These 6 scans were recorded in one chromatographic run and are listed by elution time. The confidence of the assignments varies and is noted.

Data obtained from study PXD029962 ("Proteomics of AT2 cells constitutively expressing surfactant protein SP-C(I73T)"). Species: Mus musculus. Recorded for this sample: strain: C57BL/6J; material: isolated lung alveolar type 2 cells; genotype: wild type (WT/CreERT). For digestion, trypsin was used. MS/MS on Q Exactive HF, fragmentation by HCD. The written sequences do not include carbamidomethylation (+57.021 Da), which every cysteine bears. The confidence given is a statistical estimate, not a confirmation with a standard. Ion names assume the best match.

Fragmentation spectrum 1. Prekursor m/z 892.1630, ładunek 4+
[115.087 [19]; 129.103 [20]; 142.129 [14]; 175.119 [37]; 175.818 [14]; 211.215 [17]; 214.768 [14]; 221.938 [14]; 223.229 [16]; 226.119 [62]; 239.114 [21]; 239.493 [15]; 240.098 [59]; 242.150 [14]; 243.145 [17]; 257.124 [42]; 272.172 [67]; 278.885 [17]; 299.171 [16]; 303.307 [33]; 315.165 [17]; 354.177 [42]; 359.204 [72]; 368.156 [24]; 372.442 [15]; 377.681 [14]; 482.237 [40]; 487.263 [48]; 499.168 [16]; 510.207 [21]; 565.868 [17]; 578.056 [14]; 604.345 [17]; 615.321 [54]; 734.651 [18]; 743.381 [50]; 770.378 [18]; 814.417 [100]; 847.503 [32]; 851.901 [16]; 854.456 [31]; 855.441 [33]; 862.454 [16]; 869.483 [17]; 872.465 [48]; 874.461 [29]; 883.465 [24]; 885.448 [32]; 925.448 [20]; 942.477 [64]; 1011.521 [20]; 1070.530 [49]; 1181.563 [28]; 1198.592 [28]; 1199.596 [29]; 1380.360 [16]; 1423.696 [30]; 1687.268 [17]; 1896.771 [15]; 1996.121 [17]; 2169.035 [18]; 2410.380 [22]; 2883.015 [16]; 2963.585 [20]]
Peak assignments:
175.119 y1 +R
272.172 y2 +P
359.204 y3 +S
487.263 y4 +Q
615.321 y5 +Q
743.381 y6 +Q
814.417 y7 +A
942.477 y8 +Q
1070.530 y9 +Q
1198.592 y10 +Q
1423.696 y12 +PQ
315.165 b3 +DKA
770.378 b7
883.465 b8 +L
1011.521 b9 +Q
925.448 y8-NH3
1181.563 y10-NH3
226.119 b2-H2O
242.150 int. QL
257.124 int. QQ
354.177 int. PQQ
482.237 int. PQQQ
1199.596 y10 13C
Best match: DKAAQQQLQQDSGGGGGGGGGAGCPQQQQAQQQSPR 90%
Calculated monoisotopic mass: 3564.6108 Da
Matched intensity: 53%
Bonds covered: 15 of 35
Protein's organism: Mus musculus

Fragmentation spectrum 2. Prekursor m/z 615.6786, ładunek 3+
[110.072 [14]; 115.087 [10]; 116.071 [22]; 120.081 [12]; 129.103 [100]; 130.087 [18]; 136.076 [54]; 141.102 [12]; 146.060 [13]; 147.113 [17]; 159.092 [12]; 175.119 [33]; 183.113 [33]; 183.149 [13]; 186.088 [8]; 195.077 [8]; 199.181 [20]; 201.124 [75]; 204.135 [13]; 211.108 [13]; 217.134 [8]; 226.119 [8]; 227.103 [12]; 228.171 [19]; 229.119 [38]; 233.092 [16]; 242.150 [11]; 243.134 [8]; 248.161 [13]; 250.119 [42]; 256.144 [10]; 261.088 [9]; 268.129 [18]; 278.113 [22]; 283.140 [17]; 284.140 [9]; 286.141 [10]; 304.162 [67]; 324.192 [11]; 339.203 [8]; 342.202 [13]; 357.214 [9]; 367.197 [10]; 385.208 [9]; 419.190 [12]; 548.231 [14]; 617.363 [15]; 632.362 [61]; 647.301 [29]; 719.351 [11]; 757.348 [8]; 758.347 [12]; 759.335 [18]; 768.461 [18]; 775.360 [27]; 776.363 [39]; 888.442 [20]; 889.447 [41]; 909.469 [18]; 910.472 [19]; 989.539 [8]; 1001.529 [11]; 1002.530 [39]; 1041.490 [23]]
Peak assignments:
147.113 y1 +K
248.161 y2 +T
632.362 y6
909.469 y8 +NY
228.171 b2 +VK
357.214 b3 +E
768.461 b7
129.103 y1-H2O
130.087 y1-NH3
116.071 y2-NH3++
339.203 b3-H2O
136.076 immonium Y
910.472 y8 13C
Best match: VKELLANPANYPSTVTK 90%
Calculated monoisotopic mass: 1844.0044 Da
Matched intensity: 28%
Bonds covered: 7 of 16
Likely co-fragmented peptide: EVLLQVEDER (2+), giving y1 175.119, b2 229.119, y2 304.162, b3 342.202, y3 419.190, y4 548.231, y5 647.301, y6 775.360, y7 888.442, y8 1001.529

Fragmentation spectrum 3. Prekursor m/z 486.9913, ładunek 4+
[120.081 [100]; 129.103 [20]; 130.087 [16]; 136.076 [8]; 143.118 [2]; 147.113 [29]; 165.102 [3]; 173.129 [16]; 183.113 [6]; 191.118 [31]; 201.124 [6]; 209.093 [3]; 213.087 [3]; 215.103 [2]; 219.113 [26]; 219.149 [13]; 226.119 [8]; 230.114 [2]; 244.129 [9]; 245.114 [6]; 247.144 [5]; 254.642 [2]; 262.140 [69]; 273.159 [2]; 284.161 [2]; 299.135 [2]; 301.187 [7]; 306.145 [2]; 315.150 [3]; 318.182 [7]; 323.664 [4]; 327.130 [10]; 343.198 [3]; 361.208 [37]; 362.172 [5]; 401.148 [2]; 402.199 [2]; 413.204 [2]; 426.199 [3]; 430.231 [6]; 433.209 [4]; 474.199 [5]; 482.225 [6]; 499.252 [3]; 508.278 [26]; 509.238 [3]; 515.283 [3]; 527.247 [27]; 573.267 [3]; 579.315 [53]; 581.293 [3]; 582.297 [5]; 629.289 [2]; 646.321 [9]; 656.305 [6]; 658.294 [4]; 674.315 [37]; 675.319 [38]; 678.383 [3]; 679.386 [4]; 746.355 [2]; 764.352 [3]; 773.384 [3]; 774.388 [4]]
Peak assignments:
147.113 y1 +K
764.352 y5
402.199 b4
515.283 b5 +I
646.321 b6 +M
323.664 b6++
129.103 y1-H2O
130.087 y1-NH3
315.150 b6-NH3++
582.297 b11-H2O++
136.076 immonium Y
Best match: KGTDIMYTGTLDCWRK 90%
Calculated monoisotopic mass: 1943.9234 Da
Matched intensity: 14%
Bonds covered: 5 of 15
Protein's organism: Mus musculus

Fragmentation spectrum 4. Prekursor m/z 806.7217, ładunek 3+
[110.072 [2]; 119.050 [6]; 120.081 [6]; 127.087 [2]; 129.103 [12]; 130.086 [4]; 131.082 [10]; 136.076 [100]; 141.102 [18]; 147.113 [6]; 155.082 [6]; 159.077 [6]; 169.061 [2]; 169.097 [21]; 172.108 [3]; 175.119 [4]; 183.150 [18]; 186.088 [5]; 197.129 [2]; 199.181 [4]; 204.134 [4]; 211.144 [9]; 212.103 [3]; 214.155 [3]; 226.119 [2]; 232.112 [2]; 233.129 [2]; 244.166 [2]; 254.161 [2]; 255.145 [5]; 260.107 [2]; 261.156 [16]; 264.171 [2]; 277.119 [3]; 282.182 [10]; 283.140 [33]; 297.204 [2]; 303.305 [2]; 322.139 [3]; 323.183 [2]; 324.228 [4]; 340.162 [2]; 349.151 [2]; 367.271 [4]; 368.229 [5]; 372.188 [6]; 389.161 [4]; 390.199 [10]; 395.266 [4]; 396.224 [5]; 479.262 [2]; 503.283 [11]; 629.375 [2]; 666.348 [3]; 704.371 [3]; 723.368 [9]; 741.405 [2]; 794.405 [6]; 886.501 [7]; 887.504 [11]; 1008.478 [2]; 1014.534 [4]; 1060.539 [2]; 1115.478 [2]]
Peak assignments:
175.119 y1 +R
629.375 y6
1060.539 y10
260.107 b2 +CV
232.112 a2
Best match: CVVLSWQGGGGDAASSQEALQAAR 60%

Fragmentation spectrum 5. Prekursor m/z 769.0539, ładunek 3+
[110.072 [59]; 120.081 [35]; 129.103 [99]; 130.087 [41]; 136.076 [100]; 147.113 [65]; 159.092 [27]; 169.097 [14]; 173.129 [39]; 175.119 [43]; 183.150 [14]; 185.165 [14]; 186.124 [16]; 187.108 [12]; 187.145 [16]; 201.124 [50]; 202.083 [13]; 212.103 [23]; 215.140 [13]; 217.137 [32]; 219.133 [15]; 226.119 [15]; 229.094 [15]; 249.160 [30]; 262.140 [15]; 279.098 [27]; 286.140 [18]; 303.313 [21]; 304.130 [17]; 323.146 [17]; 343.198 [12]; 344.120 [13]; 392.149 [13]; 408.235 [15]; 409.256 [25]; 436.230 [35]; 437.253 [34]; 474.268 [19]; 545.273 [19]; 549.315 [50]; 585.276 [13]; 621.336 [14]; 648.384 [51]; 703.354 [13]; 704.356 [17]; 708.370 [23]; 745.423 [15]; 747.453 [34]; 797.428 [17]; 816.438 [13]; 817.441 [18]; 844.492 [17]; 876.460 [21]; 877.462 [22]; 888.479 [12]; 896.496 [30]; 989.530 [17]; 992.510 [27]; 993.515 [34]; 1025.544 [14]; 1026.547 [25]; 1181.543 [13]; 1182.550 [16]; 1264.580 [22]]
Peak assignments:
147.113 y1 +K
474.268 y4 +NNV
621.336 y5 +F
708.370 y6 +S
1181.543 y10
323.146 b4
436.230 b5 +I
549.315 b6 +I
648.384 b7 +V
747.453 b8 +V
1025.544 b10 +YD
129.103 y1-H2O
130.087 y1-NH3
343.198 y3-NH3
408.235 a5
110.072 immonium H
120.081 immonium F
136.076 immonium Y
1182.550 y10 13C
Best match: GAHGIIVVYDVTDQESFNNVK 99%
Calculated monoisotopic mass: 2304.1386 Da
Matched intensity: 43%
Bonds covered: 11 of 20
Protein's organism: Mus musculus

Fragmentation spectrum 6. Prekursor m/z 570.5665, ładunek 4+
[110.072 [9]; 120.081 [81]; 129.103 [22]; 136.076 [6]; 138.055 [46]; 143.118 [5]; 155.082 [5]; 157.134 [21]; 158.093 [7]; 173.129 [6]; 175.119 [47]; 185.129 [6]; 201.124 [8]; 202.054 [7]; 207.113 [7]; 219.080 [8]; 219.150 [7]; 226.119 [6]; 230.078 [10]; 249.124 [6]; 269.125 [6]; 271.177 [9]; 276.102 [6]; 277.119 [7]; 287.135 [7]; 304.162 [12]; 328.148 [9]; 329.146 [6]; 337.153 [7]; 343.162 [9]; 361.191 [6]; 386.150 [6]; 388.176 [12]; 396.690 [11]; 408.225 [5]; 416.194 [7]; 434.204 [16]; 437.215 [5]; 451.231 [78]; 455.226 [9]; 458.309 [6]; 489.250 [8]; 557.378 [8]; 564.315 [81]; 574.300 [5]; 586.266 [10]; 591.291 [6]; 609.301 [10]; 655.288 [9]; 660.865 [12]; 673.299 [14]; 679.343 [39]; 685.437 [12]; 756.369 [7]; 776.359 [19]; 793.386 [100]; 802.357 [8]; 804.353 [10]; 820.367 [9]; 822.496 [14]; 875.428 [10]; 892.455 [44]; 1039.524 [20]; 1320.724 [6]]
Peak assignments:
175.119 y1 +R
458.309 y4 +IVA
557.378 y5 +V
685.437 y6 +Q
822.496 y7 +H
1320.724 y11
660.865 y11++
185.129 b2 +AL
158.093 y1-NH3
157.134 a2
386.150 int. PCQ
110.072 immonium H
120.081 immonium F
Best match: ALEEAGFKLPCQLHQVIVAR 90%
Calculated monoisotopic mass: 2278.2256 Da
Matched intensity: 23%
Bonds covered: 7 of 19
Protein's organism: Mus musculus